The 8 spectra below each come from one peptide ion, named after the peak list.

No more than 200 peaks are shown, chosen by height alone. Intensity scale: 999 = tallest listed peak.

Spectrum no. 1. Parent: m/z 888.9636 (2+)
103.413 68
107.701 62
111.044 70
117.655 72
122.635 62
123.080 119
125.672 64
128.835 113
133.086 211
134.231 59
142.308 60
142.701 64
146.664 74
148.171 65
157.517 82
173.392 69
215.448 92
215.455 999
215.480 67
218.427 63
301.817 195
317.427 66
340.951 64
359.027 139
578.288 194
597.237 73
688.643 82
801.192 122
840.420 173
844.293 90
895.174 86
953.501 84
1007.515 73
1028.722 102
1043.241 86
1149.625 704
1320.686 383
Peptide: AGASGIGNPVLYVGSTTGR, probability 90%
Mods: none
Chemical formula: C76H125N23O26
Theoretical neutral mass: 1775.9166 Da
Precursor error: -2.2 ppm
Species: Synechocystis sp.
Residues whose order the peaks leave open: A1-I6, G7-N8, P9-V10, Y12-V13, G14-R19
Peak identities: 578.288 is y6 | 840.420 is y8 | 953.501 is y9 | 1149.625 is y11 | 1320.686 is y13

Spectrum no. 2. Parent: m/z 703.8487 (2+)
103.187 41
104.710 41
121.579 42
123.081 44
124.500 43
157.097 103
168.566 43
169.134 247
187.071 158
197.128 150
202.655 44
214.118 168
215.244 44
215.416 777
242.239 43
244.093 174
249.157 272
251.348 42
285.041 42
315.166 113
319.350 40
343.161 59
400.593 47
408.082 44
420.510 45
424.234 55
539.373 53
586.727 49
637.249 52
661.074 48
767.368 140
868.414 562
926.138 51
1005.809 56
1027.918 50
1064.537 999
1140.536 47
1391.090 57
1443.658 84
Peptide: VGGEPVTSFEAASR, probability 90%
Mods: none
Chemical formula: C60H95N17O22
Theoretical neutral mass: 1405.6838 Da
Precursor error: -0.6 ppm
Species: Synechocystis sp.
Residues whose order the peaks leave open: V1-G2, P5-V6, S8-R14
Peak identities: 767.368 is y7 | 868.414 is y8 | 1064.537 is y10 | 157.097 is b2 | 214.118 is b3 | 343.161 is b4 | 315.166 is a4 | 244.093 is internal GGE

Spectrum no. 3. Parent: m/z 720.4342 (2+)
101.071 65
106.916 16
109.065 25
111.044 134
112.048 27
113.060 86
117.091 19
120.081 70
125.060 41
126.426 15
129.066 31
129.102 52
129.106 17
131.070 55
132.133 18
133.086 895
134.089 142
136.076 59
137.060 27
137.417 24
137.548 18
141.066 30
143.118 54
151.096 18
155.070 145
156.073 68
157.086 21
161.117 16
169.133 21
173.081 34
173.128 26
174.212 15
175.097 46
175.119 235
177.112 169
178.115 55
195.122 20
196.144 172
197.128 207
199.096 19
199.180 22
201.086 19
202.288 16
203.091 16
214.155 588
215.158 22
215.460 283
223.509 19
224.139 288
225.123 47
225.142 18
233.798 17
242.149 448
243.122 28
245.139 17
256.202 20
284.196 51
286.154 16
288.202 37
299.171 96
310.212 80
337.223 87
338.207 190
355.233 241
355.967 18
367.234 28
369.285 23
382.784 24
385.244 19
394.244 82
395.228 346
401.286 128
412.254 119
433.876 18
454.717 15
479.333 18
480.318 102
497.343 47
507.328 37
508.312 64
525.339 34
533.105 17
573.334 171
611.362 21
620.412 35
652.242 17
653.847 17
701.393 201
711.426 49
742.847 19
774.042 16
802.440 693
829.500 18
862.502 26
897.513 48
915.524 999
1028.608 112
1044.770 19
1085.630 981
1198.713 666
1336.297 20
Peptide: QLIGILTQGDIIR, probability 99%
Mods: none
Chemical formula: C64H114N18O19
Theoretical neutral mass: 1438.8508 Da
Precursor error: +2.1 ppm
Species: Synechocystis sp.
Residues whose order the peaks leave open: Q1-L2, G9-D10
Peak identities: 175.119 is y1 | 288.202 is y2 | 401.286 is y3 | 573.334 is y5 | 701.393 is y6 | 802.440 is y7 | 915.524 is y8 | 1028.608 is y9 | 1085.630 is y10 | 1198.713 is y11 | 242.149 is b2 | 355.233 is b3 | 412.254 is b4 | 525.339 is b5 | 897.513 is y8-18 | 224.139 is b2-18 | 225.123 is b2-17 | 337.223 is b3-18 | 338.207 is b3-17 | 394.244 is b4-18 | 395.228 is b4-17 | 507.328 is b5-18 | 508.312 is b5-17 | 620.412 is b6-18 | 101.071 is a1 | 214.155 is a2 | 497.343 is a5 | 711.426 is precursor-18^2+ | 284.196 is internal LIG | 385.244 is internal GILT | 215.158 is a2 isotope | 225.142 is b2-18 isotope

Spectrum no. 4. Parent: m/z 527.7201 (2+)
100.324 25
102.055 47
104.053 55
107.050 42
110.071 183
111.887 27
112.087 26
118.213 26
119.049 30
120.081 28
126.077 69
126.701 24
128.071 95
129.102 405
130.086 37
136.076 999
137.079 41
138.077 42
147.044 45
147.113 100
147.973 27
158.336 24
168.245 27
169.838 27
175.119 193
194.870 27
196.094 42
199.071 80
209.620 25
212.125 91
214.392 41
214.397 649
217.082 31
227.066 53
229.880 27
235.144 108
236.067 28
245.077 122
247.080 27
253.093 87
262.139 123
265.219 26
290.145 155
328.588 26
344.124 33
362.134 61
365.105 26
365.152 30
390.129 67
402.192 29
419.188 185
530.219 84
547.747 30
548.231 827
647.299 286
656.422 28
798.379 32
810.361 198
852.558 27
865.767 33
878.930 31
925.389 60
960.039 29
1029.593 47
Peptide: EDYVEEDR, probability 99%
Mods: none
Chemical formula: C43H63N11O20
Theoretical neutral mass: 1053.4251 Da
Precursor error: +0.5 ppm
Species: Synechocystis sp.
Residues whose order the peaks leave open: none
Peak identities: 175.119 is y1 | 290.145 is y2 | 419.188 is y3 | 548.231 is y4 | 647.299 is y5 | 810.361 is y6 | 925.389 is y7 | 245.077 is b2 | 530.219 is y4-18 | 227.066 is b2-18 | 390.129 is b3-18 | 102.055 is a1 | 217.082 is a2 | 112.087 is immonium R-17 | 136.076 is immonium Y | 137.079 is immonium Y isotope

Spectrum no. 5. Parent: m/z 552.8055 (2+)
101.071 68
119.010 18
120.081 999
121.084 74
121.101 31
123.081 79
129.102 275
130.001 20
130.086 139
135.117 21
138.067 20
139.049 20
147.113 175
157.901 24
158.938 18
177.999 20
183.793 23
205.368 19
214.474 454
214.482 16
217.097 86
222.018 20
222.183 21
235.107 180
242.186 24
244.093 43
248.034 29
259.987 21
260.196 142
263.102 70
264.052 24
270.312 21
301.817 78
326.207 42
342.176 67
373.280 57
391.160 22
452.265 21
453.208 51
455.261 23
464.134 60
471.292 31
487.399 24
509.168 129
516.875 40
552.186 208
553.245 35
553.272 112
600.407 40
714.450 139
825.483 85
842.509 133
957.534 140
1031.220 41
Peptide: FDQNNLLIK, probability 99%
Mods: none
Chemical formula: C50H81N13O15
Theoretical neutral mass: 1103.5975 Da
Precursor error: -1.0 ppm
Species: Synechocystis sp.
Residues whose order the peaks leave open: N5-L6
Peak identities: 147.113 is y1 | 260.196 is y2 | 373.280 is y3 | 600.407 is y5 | 714.450 is y6 | 842.509 is y7 | 957.534 is y8 | 263.102 is b2 | 391.160 is b3 | 129.102 is y1-18 | 130.086 is y1-17 | 242.186 is y2-18 | 825.483 is y7-17 | 235.107 is a2 | 244.093 is internal DQ | 342.176 is internal NNL | 455.261 is internal NNLL | 101.071 is immonium Q | 120.081 is immonium F | 121.084 is immonium F isotope

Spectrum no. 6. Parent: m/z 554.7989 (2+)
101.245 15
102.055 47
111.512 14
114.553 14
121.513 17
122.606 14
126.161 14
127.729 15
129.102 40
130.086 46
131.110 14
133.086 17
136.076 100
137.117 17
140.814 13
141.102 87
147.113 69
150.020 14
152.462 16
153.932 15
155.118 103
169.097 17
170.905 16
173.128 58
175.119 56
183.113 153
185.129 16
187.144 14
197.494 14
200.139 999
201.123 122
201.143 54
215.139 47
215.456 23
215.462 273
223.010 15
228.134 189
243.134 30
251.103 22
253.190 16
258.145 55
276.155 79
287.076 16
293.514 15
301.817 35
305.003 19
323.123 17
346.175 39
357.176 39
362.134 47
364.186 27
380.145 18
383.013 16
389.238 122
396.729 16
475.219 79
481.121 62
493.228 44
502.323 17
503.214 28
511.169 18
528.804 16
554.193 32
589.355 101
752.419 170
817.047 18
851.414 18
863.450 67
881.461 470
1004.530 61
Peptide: NIEYSIIEK, probability 99%
Mods: none
Chemical formula: C50H81N11O17
Theoretical neutral mass: 1107.5812 Da
Precursor error: +1.9 ppm
Species: Synechocystis sp.
Residues whose order the peaks leave open: N1-I2
Peak identities: 147.113 is y1 | 276.155 is y2 | 389.238 is y3 | 502.323 is y4 | 589.355 is y5 | 752.419 is y6 | 881.461 is y7 | 228.134 is b2 | 357.176 is b3 | 129.102 is y1-18 | 130.086 is y1-17 | 258.145 is y2-18 | 863.450 is y7-18 | 503.214 is b4-17 | 200.139 is a2 | 173.128 is internal SI-28 | 183.113 is internal SI-18 | 201.123 is internal SI | 215.139 is internal IE-28 | 243.134 is internal IE | 251.103 is internal YS | 346.175 is internal YSI-18 | 362.134 is internal EYS-18 | 364.186 is internal YSI | 380.145 is internal EYS | 493.228 is internal IEYS | 102.055 is immonium E | 136.076 is immonium Y | 201.143 is a2 isotope

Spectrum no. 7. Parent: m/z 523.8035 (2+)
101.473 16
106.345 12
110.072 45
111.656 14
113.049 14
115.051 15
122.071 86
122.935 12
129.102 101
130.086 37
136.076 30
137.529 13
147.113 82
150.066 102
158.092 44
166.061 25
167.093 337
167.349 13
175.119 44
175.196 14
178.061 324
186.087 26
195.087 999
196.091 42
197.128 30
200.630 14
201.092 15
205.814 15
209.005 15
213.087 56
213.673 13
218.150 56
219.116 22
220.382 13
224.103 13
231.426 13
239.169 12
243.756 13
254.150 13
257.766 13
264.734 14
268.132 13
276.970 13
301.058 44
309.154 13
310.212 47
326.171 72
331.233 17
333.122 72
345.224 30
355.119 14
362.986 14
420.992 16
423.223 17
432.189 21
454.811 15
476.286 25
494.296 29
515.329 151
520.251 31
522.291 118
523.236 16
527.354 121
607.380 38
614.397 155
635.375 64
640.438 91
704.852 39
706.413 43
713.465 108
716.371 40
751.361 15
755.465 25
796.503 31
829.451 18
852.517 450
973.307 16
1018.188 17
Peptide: GHPDLPVIAK, probability 99%
Mods: none
Chemical formula: C48H79N13O13
Theoretical neutral mass: 1045.5920 Da
Precursor error: +0.4 ppm
Species: Synechocystis sp.
Residues whose order the peaks leave open: G1-H2
Peak identities: 147.113 is y1 | 218.150 is y2 | 331.233 is y3 | 527.354 is y5 | 640.438 is y6 | 755.465 is y7 | 852.517 is y8 | 195.087 is b2 | 520.251 is b5 | 309.154 is b6^2+ | 716.371 is b7 | 829.451 is b8 | 129.102 is y1-18 | 130.086 is y1-17 | 167.093 is a2 | 197.128 is internal PV | 213.087 is internal PD | 310.212 is internal LPV | 326.171 is internal PDL | 423.223 is internal PDLP | 522.291 is internal PDLPV | 635.375 is internal PDLPVI | 110.072 is immonium H | 196.091 is b2 isotope

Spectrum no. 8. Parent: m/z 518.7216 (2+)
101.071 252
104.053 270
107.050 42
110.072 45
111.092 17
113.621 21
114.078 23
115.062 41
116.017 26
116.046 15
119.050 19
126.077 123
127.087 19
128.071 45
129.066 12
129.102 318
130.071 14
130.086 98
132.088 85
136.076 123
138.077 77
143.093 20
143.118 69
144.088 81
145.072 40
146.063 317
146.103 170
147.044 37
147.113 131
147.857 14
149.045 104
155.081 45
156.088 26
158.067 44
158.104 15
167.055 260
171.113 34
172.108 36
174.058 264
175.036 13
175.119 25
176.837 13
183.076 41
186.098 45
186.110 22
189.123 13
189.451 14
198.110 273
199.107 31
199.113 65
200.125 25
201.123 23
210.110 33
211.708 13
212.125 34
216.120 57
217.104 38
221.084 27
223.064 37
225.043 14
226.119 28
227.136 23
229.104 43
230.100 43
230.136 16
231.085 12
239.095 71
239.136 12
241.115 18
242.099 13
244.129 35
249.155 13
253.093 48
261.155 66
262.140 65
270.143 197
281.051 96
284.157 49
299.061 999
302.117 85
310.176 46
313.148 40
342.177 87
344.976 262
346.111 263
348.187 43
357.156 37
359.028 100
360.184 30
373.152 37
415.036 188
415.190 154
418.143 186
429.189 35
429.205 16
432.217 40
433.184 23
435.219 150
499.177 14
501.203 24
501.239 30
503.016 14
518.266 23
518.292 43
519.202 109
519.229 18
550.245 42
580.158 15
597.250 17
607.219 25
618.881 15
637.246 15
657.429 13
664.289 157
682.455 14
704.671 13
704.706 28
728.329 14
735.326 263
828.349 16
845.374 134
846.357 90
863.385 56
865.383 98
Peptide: [+42.0106]-MQANDSSNK, probability 99%
Mods: acetylation on the N-terminus
Chemical formula: C39H65N13O18S
Theoretical neutral mass: 1035.4291 Da
Precursor error: -0.5 ppm
Species: Synechocystis sp.
Residues whose order the peaks leave open: none
Peak identities: 147.113 is y1 | 261.155 is y2 | 348.187 is y3 | 435.219 is y4 | 550.245 is y5 | 664.289 is y6 | 735.326 is y7 | 863.385 is y8 | 174.058 is b1 | 302.117 is b2 | 373.152 is b3 | 129.102 is y1-18 | 130.086 is y1-17 | 244.129 is y2-17 | 845.374 is y8-18 | 846.357 is y8-17 | 146.063 is a1 | 101.071 is immonium Q | 104.053 is immonium M

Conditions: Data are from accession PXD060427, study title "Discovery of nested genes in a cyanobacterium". The sample analysed here came from Synechocystis sp. PCC 6803. Peptides were generated by digestion with trypsin. Acquisition instrument: Q Exactive HF. Peaks come from MaxQuant's processed lists, in which most multiply charged fragments are given as 1+.